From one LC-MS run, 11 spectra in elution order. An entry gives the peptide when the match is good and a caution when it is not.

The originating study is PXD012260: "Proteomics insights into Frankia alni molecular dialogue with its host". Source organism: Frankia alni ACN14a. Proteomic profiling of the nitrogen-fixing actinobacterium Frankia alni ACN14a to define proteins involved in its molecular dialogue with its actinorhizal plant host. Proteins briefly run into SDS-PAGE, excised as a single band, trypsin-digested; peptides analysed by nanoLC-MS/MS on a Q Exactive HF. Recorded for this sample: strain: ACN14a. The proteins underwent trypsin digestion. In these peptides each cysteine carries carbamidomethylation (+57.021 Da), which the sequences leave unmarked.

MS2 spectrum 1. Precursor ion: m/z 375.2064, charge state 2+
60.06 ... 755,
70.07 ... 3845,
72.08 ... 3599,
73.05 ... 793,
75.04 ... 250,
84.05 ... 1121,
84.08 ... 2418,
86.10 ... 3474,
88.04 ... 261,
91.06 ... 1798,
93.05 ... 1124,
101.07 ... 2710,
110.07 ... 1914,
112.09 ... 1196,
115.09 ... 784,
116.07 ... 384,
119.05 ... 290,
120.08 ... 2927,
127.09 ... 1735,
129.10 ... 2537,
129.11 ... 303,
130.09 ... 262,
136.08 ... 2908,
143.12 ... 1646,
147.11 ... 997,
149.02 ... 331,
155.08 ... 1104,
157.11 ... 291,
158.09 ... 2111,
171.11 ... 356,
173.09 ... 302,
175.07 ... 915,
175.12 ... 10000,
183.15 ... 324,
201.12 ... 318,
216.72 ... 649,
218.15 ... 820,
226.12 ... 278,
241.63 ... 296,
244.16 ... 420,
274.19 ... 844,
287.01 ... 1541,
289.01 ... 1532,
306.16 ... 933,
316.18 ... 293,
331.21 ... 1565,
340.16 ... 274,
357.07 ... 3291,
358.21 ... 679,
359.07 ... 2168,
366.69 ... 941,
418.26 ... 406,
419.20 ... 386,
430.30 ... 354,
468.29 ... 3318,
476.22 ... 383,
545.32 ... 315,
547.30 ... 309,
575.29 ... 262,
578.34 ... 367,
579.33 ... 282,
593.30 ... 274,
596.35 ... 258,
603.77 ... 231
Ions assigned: none made
ID: unidentified
Observed mass: 748.398 Da

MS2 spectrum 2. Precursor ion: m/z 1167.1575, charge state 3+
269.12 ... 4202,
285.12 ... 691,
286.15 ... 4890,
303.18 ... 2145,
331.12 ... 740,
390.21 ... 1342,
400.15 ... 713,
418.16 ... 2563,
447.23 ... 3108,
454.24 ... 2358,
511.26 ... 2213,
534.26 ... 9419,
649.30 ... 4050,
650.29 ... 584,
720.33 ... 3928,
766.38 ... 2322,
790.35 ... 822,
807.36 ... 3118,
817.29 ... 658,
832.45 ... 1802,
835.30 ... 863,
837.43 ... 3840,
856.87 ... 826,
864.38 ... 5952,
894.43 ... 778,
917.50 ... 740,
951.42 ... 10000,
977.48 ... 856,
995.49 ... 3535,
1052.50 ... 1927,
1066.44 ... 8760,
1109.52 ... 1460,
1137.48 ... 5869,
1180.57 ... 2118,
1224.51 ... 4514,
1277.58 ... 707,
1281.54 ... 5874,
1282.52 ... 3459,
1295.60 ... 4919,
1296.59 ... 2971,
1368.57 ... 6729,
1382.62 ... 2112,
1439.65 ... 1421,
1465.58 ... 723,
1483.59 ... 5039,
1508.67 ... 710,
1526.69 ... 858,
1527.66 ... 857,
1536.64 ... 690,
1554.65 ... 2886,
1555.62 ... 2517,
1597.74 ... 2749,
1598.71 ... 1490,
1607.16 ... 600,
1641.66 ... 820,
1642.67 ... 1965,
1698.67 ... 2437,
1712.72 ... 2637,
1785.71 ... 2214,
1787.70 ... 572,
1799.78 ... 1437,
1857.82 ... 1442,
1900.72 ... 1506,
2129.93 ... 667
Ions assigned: none made
ID: no peptide assigned
Observed mass: 3498.451 Da

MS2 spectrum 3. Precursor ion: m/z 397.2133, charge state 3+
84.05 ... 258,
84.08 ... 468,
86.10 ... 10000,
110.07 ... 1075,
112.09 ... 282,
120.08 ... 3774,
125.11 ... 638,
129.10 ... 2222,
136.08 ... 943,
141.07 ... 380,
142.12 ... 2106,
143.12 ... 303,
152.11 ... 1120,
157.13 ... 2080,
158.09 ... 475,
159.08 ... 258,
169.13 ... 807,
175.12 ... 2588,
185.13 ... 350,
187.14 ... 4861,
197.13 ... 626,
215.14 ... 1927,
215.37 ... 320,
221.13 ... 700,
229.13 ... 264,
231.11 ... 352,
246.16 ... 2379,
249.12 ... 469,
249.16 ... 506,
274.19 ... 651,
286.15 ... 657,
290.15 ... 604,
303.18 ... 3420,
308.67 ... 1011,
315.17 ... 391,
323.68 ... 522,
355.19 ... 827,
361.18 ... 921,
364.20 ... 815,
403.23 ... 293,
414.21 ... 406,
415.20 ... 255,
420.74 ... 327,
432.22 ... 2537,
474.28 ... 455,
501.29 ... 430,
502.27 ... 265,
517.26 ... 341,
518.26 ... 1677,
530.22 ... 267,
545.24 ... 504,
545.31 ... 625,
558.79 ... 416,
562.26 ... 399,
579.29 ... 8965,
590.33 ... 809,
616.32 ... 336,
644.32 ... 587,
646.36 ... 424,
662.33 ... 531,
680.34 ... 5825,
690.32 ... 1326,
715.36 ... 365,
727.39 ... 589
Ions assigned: none made
ID: unknown
Observed mass: 1188.618 Da

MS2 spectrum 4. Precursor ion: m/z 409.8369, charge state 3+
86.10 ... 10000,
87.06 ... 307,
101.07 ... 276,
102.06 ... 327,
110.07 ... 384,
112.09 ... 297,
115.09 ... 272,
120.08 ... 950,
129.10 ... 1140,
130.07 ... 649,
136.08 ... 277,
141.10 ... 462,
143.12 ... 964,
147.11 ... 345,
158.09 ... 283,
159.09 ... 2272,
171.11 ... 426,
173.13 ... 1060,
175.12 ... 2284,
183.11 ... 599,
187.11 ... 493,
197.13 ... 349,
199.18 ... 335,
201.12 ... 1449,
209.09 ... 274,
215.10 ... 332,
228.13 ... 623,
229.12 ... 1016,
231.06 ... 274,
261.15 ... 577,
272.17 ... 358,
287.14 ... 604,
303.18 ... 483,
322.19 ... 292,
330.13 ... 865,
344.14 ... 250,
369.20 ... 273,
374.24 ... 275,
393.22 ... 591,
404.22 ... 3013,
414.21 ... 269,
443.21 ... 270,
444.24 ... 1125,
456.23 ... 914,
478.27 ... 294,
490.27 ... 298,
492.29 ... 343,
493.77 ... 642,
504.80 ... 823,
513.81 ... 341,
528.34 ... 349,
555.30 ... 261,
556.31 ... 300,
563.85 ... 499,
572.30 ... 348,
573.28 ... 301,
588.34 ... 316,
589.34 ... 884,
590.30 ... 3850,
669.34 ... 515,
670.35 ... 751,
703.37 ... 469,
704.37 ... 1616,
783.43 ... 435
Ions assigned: none made
ID: not identified
Observed mass: 1226.489 Da
Some peaks fit a peptide that may have been co-isolated: IDDVINVSGHR [z=3] - y1 = 175.12, b2 = 229.12, b3 = 344.14, y3 = 369.20, b4 = 443.21, y4 = 456.23, y5 = 555.30, y6 = 669.34

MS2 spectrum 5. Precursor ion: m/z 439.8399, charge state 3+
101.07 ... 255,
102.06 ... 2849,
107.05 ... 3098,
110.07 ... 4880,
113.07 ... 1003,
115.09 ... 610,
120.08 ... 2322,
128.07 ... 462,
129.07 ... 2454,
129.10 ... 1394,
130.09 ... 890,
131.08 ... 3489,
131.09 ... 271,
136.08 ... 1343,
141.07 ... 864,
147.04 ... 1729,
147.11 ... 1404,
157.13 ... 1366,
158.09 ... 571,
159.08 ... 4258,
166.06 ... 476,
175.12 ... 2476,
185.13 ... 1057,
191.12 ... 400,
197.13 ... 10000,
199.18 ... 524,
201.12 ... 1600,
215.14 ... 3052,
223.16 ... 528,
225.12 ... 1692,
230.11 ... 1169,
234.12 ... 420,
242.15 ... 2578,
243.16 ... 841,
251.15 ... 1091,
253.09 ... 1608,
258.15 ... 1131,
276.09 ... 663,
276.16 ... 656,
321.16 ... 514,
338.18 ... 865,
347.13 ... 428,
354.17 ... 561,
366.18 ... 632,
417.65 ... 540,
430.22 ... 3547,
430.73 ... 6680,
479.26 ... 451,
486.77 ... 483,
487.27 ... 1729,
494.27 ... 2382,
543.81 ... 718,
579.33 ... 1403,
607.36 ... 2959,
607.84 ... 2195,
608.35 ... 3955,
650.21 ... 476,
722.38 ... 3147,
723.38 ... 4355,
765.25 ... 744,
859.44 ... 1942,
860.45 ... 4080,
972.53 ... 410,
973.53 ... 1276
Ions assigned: none made
ID: unidentified
Observed mass: 1316.498 Da

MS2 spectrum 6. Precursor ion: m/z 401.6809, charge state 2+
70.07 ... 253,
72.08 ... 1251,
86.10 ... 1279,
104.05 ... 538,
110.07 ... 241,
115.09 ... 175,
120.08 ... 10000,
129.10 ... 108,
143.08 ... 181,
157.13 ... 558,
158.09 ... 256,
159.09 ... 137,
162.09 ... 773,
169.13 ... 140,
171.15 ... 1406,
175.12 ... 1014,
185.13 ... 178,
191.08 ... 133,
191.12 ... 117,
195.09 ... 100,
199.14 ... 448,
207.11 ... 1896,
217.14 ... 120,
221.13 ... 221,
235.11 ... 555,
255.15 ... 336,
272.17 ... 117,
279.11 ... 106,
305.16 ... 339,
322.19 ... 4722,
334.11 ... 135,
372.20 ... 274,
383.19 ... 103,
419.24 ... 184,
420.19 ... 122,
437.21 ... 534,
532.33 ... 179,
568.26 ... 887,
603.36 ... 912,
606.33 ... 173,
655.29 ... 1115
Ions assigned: none made
ID: unassigned
Observed mass: 801.347 Da

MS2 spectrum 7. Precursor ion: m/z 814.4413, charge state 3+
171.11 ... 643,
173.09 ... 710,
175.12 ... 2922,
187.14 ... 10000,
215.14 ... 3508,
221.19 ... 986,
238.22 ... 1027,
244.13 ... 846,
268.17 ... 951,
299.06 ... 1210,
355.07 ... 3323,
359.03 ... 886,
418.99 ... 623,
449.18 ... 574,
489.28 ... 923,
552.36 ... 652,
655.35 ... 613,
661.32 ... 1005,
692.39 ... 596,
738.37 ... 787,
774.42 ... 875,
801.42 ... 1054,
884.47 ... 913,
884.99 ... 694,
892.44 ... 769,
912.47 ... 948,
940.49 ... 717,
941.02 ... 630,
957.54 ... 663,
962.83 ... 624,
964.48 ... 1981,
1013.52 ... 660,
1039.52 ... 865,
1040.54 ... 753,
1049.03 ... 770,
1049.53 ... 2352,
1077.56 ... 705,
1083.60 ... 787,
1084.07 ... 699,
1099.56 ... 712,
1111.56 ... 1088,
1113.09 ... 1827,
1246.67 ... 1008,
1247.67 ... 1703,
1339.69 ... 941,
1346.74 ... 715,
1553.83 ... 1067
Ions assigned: none made
ID: not identified
Observed mass: 2440.302 Da

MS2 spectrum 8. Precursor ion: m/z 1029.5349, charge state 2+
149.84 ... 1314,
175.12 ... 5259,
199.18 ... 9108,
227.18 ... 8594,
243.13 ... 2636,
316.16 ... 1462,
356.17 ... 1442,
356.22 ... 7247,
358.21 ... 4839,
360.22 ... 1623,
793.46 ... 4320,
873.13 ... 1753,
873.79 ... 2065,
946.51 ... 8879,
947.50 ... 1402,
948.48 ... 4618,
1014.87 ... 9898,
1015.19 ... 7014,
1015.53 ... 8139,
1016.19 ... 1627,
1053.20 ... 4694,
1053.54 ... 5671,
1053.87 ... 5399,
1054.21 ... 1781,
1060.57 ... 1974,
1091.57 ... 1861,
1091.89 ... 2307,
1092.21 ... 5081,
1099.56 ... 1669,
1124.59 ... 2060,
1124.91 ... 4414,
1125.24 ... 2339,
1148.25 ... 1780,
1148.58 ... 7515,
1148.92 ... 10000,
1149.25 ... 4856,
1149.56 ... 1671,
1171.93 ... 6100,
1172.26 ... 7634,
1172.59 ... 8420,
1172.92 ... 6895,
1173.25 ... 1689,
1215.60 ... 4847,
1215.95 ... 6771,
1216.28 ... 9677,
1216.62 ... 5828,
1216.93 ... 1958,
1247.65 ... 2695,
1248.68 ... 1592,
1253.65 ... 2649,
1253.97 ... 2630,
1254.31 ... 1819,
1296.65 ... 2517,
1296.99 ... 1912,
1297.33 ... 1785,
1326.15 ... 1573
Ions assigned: none made
ID: no reliable match
Observed mass: 2057.055 Da

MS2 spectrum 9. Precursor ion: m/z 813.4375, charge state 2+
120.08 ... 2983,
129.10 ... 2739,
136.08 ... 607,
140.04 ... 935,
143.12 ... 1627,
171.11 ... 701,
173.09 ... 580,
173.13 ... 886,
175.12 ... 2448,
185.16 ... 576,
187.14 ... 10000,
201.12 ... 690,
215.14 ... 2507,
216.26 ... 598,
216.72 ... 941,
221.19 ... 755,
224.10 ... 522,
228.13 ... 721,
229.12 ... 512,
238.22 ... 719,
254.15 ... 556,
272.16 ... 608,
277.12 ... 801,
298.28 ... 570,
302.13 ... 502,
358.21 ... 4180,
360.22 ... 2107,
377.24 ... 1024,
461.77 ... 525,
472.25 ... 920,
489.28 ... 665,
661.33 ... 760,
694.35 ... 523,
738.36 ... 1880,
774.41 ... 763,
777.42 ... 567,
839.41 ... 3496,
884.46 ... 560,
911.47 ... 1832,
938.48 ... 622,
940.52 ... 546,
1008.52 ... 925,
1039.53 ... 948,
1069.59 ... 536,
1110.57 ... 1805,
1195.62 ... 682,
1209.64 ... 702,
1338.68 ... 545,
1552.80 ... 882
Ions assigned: none made
ID: not identified
Observed mass: 1624.860 Da
Some peaks fit a peptide that may have been co-isolated: TIGGETLTLTLEVAQHIGDNTVR [z=3] - y1 = 175.12, b2 = 215.14, y4 = 489.28, y6 = 661.33, y7 = 774.41, y8 = 911.47, y9 = 1039.53, y10 = 1110.57, y11 = 1209.64, y12 = 1338.68, y14 = 1552.80

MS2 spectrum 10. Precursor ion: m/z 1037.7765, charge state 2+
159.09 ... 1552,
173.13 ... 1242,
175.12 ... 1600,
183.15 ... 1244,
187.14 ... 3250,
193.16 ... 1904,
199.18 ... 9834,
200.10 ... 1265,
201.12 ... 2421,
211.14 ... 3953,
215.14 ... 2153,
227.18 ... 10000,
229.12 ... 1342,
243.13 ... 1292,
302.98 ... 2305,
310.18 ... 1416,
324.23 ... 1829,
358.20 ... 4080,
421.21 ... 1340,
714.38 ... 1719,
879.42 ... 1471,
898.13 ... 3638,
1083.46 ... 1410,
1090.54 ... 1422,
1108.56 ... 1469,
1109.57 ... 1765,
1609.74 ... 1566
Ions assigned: none made
ID: unknown
Observed mass: 2073.538 Da

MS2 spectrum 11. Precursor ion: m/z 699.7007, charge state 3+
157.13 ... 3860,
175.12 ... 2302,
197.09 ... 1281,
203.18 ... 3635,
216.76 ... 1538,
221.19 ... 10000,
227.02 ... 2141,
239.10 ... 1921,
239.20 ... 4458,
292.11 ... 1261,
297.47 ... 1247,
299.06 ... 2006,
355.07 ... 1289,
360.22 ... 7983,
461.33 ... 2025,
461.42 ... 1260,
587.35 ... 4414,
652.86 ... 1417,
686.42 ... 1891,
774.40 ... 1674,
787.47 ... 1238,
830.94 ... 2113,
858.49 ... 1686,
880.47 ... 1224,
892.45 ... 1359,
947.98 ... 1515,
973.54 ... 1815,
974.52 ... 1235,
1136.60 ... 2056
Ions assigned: none made
ID: unassigned
Observed mass: 2096.080 Da